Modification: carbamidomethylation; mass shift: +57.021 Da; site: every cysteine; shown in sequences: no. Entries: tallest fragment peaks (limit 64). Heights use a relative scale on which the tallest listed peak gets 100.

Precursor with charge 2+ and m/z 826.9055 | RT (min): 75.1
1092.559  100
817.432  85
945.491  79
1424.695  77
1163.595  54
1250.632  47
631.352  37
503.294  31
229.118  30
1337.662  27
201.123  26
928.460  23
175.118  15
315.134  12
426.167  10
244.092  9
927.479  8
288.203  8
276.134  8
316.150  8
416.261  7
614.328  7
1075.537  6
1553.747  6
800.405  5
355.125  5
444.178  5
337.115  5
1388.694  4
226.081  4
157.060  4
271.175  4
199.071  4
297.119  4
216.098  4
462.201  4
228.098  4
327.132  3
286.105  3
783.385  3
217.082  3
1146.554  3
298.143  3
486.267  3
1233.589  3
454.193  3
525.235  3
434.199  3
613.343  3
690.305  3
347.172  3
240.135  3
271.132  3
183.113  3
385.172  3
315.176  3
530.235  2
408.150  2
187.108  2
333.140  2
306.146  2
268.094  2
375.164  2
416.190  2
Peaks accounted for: -
Best match: unknown
Precursor neutral mass: 1651.796 Da

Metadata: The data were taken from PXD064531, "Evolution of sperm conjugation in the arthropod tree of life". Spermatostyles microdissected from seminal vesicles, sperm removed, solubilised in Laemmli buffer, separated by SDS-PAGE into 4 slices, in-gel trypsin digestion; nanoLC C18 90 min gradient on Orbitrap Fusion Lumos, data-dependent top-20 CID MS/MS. Sample conditions: organism: Lepyronia quadrangularis; material: spermatostyles (pooled from several males); extract: SDS-PAGE gel slice, in-gel tryptic digest; fraction: gel slice 1. Proteolysis was carried out with trypsin. Run on Orbitrap Fusion Lumos.